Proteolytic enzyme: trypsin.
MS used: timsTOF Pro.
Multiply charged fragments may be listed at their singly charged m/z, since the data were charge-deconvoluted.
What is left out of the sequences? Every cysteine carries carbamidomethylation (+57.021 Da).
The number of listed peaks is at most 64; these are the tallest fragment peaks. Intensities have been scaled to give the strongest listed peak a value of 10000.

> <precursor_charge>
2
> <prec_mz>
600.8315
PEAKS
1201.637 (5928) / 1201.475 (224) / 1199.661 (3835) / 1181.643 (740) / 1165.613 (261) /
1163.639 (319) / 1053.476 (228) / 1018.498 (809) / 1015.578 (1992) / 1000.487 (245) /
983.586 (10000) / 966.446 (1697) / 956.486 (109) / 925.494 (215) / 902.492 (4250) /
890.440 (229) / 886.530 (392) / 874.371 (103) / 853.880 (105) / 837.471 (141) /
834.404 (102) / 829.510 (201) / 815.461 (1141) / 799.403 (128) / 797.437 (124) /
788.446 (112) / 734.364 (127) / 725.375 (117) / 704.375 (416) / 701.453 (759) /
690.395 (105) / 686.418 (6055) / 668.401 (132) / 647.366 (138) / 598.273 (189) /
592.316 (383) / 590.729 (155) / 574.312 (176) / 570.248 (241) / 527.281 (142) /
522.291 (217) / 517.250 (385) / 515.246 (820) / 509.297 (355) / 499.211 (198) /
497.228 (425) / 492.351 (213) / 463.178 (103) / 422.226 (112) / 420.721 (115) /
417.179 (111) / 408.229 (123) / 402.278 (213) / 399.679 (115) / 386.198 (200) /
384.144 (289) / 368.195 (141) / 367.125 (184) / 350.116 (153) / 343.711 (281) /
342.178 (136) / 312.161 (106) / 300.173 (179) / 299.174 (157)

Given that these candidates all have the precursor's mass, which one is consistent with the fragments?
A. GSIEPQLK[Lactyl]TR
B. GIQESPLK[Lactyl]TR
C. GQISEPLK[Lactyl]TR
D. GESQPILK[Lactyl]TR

Selected: C, GQISEPLK[Lactyl]TR. b and y ions matched: 2 for A, 7 for B, 11 for C and 3 for D.

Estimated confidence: 0.90
Marked peaks: {"686.418": "y5", "902.492": "y7", "1015.578": "y8", "815.461": "y6", "515.246": "b5", "497.228": "b5-H2O", "592.316": "parent-NH3^2", "343.711": "y5^2", "925.494": "b8", "386.198": "b4", "299.174": "b3", "368.195": "b4-H2O", "668.401": "y5-H2O", "797.437": "y6-H2O", "408.229": "y6^2", "725.375": "b7"}